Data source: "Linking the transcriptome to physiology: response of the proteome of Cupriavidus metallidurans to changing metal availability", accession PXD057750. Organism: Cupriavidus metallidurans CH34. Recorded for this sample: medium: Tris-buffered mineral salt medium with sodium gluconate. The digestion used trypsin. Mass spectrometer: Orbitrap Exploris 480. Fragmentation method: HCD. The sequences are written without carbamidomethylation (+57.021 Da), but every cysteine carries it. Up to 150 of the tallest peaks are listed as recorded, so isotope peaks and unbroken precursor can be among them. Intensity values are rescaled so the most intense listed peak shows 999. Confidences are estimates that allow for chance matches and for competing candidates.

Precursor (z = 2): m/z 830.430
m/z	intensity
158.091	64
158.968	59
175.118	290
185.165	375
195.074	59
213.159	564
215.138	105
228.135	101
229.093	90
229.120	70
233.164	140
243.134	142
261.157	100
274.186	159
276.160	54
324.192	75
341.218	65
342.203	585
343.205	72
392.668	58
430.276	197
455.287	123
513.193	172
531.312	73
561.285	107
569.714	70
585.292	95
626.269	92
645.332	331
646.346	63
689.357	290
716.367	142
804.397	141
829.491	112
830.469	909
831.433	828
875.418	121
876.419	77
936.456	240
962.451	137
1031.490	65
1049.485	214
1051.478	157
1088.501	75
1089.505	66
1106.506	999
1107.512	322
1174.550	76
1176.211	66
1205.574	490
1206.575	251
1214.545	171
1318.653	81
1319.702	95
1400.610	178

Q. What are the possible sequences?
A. LVEIVGSSADGSDAAIR
P(correct): 0.99

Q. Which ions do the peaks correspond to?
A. y1 (175.118); y4 (430.276); y7 (689.357); y9 (875.418); y10 (962.451); y11 (1049.485); y12 (1106.506); y13 (1205.574); y14 (1318.653); b2 (213.159); b3 (342.203); b4 (455.287); y1-NH3 (158.091); y12-H2O (1088.501); b3-H2O (324.192); a2 (185.165); internal-EI-CO (215.138); internal-VE (229.120); internal-EI (243.134); b3 iso1 (343.205); y9 iso1 (876.419); y12-H2O iso1 (1089.505); y12 iso1 (1107.512); y13 iso1 (1206.575)